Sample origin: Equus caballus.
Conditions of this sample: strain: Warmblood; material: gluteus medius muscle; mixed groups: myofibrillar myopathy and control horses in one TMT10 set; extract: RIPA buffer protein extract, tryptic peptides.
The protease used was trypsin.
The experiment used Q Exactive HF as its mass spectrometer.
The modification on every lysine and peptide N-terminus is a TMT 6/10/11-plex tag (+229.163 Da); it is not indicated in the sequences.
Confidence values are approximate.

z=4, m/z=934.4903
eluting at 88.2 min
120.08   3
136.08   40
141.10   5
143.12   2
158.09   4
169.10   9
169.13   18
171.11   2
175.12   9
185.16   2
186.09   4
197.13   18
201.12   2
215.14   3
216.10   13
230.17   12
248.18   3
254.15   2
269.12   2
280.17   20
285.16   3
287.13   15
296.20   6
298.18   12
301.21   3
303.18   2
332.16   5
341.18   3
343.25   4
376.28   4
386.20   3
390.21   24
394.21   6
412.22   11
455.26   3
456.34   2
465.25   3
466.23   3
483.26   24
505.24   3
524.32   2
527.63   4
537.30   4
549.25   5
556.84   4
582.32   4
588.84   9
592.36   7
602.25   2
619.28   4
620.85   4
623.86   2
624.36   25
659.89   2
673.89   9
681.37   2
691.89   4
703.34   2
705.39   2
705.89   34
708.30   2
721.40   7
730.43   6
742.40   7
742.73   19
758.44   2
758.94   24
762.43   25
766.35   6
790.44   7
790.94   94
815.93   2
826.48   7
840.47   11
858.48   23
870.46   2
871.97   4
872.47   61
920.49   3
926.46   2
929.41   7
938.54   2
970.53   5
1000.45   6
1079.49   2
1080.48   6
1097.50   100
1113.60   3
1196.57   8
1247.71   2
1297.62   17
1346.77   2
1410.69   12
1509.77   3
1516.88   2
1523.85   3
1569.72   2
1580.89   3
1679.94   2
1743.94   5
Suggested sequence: M[Oxidation]KEIAEAYLGYPVTNAVITVPAYFNDSQR
Conf.: near certain
Modifications: oxidation on M1 | Elemental formula: C164[13C]8H266N38[15N]2O50S | Calculated mass: 3733.9431 Da | Precursor mass error: -3.0 ppm | Share of listed intensity explained: 77% | Protein's organism: Equus caballus | Precursor neutral mass: 3733.932 Da | Stretches of unproven order: M1-A5, P12-V13, T14-A16
Peaks accounted for: 175.12 (y1); 303.18 (y2); 390.21 (y3); 505.24 (y4); 619.28 (y5); 766.35 (y6); 929.41 (y7); 1000.45 (y8); 1097.50 (y9); 549.25 (y9^2+); 1196.57 (y10); 1297.62 (y11); 1410.69 (y12); 1509.77 (y13); 524.32 (b5^2+); 588.84 (b6^2+); 1247.71 (b7); 624.36 (b7^2+); 705.89 (b8^2+); 1523.85 (b9); 762.43 (b9^2+); 1580.89 (b10); 790.94 (b10^2+); 1743.94 (b11); 872.47 (b11^2+); 970.53 (b13^2+); 1113.60 (b16^2+); 158.09 (y1-NH3); 602.25 (y5-NH3); 1079.49 (y9-H2O); 1080.48 (y9-NH3); 1346.77 (b8-CH4SO); 1516.88 (b10-CH4SO); 1679.94 (b11-CH4SO); 141.10 (internal-PA-CO); 143.12 (internal-LG-CO); 169.10 (internal-PA); 169.13 (internal-PV-CO); 171.11 (internal-LG); 186.09 (internal-NA); 197.13 (internal-PV); 201.12 (internal-VT); 215.14 (internal-IT); 216.10 (internal-TN); 269.12 (internal-TNA-H2O); 280.17 (internal-PVT-H2O); 285.16 (internal-NAV); 287.13 (internal-TNA); 298.18 (internal-PVT); 332.16 (internal-PAY); 386.20 (internal-VTNA); 412.22 (internal-PVTN); 483.26 (internal-PVTNA); 582.32 (internal-PVTNAV); 708.30 (internal-PAYFND); 120.08 (imm(F)); 136.08 (imm(Y)); 230.17 (intact tag)